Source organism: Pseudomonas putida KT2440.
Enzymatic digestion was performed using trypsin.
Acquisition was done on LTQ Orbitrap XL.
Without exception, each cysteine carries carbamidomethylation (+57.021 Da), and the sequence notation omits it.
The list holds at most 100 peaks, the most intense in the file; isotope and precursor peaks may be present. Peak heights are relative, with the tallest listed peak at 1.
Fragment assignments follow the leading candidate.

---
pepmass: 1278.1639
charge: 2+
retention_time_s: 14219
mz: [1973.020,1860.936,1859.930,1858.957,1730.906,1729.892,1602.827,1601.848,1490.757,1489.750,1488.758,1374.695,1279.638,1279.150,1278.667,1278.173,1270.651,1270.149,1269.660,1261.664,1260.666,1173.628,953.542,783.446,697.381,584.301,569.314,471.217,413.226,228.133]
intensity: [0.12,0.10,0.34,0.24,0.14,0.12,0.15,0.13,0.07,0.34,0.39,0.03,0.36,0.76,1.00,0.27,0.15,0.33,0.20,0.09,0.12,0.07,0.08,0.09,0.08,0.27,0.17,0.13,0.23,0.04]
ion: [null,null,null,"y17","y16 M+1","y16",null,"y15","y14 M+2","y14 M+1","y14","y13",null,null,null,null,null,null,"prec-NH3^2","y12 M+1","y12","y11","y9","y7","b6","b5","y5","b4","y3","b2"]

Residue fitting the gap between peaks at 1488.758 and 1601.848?
That is a gap of 113.090, so it matches leucine or isoleucine (L/I) (residue mass 113.084).

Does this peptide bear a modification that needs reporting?
None.

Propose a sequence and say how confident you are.
#1 NLDQLIEQINNSGYGLTLGVHTR (confidence 99%)